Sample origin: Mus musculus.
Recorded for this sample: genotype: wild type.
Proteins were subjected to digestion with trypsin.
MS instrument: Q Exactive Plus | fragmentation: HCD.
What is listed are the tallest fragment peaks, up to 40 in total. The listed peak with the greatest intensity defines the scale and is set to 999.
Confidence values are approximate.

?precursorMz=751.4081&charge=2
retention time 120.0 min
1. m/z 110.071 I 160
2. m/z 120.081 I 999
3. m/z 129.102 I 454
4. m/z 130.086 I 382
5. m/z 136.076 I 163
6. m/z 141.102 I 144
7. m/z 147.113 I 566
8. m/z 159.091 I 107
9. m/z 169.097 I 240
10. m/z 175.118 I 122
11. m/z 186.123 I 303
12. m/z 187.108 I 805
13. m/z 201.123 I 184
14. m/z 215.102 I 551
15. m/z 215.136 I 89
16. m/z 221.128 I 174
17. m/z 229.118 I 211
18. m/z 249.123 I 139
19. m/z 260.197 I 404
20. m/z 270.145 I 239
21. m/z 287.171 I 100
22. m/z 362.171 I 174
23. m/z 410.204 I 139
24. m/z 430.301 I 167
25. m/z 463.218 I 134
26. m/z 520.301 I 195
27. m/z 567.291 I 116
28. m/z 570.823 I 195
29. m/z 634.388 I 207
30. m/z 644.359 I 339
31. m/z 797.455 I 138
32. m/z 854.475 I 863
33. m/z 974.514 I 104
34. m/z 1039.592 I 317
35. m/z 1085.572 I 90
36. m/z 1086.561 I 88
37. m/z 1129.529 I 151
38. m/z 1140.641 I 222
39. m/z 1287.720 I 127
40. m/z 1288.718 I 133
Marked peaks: 120.081: immonium F | 129.102: y1-18 | 130.086: y1-17 | 136.076: immonium Y | 147.113: y1 | 187.108: a2 | 215.102: b2 | 221.128: int(FT-28) | 249.123: int(FT) | 260.197: y2 | 287.171: int(TK(+57.02)) | 362.171: b3 | 430.301: y4 | 463.218: b4 | 520.301: y9^2 | 570.823: y10^2 | 634.388: y6 | 644.359: y11^2 | 797.455: y7 | 854.475: y8 | 1039.592: y9 | 1129.529: b10 | 1140.641: y10 | 1287.720: y11 | 1288.718: y11 iso1
Top candidate: DVFTK(+57.02)GYGFGLIK
Conf.: fairly confident, 90%
Modifications: carbamidomethylation on K5 | Elemental formula: C72H108N16O19 | Theoretical neutral mass: 1500.7977 Da | Intensity explained: 78% | Cleavages seen: 10 of 12 | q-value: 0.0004 | Source protein: Non-selective voltage-gated ion channel VDAC1 (Vdac1, Q60932) | Organism: Mus musculus